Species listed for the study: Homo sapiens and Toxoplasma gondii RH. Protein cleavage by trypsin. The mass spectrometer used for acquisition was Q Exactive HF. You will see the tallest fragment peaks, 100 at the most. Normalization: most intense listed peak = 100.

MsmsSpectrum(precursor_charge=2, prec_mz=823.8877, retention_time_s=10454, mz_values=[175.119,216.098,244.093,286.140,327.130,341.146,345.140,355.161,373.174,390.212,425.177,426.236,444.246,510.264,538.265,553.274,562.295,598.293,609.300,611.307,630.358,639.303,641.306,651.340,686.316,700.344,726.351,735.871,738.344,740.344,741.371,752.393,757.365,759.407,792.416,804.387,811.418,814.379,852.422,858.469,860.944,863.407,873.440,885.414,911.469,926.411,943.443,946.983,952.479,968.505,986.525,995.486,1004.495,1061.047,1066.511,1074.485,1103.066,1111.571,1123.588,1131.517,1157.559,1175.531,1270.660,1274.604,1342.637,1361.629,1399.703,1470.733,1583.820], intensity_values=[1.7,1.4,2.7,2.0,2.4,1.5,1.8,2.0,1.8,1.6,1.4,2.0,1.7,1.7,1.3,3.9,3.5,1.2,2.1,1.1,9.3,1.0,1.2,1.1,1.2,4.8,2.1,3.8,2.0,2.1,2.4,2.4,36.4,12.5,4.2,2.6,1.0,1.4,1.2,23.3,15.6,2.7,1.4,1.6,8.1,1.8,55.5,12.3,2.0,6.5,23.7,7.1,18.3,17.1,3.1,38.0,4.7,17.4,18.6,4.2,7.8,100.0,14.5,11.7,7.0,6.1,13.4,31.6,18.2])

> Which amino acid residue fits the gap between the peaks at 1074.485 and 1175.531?
The residue mass of threonine (T) is 101.048, which matches the gap of 101.046.

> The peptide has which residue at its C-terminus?
That is arginine (R).

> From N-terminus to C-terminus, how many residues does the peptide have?
The peptide has 14 residues.

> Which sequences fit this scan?
LGDSVTMWGFYSQR
Assignment confidence: 99%

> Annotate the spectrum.
175.119 -> y1 | 390.212 -> y3 | 553.274 -> y4 | 700.344 -> y5 | 757.365 -> y6 | 943.443 -> y7 | 1074.485 -> y8 | 1175.531 -> y9 | 1274.604 -> y10 | 1361.629 -> y11 | 286.140 -> b3 | 373.174 -> b4 | 740.344 -> y6-NH3 | 926.411 -> y7-NH3 | 355.161 -> b4-H2O | 686.316 -> b7-H2O | 216.098 -> int. SQ

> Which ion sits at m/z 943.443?
Peak at m/z 943.443, assigned y7: the last 7 residues (WGFYSQR), charge 1+.